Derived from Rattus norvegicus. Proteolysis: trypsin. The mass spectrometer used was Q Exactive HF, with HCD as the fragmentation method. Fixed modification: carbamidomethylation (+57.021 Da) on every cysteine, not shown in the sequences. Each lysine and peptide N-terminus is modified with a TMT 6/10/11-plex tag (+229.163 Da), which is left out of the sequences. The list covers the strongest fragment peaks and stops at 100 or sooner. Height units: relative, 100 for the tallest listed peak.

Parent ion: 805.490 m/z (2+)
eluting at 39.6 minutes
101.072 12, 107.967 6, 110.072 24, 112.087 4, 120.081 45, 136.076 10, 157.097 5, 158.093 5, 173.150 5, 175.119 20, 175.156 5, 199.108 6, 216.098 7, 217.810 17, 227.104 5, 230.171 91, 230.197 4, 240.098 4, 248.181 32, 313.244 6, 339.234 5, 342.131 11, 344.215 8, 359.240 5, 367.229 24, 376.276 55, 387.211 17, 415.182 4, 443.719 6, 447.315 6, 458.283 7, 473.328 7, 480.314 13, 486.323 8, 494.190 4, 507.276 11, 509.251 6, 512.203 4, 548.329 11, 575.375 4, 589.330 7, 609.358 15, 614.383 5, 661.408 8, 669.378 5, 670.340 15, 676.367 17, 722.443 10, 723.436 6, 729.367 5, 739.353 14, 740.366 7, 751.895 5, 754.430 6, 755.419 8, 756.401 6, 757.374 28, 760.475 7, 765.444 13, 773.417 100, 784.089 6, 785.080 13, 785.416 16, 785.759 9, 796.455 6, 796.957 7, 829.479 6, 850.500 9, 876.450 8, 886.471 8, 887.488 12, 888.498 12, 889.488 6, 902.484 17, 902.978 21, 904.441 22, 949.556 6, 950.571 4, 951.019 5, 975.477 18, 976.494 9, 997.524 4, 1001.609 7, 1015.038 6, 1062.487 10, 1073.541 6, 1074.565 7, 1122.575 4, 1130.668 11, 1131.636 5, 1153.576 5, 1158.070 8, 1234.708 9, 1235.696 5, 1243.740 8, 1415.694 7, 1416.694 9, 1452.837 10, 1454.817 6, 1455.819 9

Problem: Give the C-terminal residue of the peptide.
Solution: Lysine (K).

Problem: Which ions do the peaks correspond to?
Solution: 101.072 is imm Q; 110.072 is imm H; 230.171 is tag ion; 339.234 is a1; 367.229 is b1; 376.276 is y1; 480.314 is b2; 548.329 is y3; 609.358 is b3; 661.408 is y4; 722.443 is b4; 760.475 is y5; 850.500 is b5; 949.556 is b6; 1001.609 is y7; 1130.668 is y8; 1234.708 is b9; 1243.740 is y9

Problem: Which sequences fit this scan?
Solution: HIEIQVLGDK (confident, 99%)

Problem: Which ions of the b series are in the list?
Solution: b1, b2, b3, b4, b5, b6 and b9.

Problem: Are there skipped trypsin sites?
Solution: Missed sites: 0.

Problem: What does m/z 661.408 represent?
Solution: The ion y4 gives the peak at m/z 661.408; it corresponds to the last 4 residues (LGDK), charge 1+.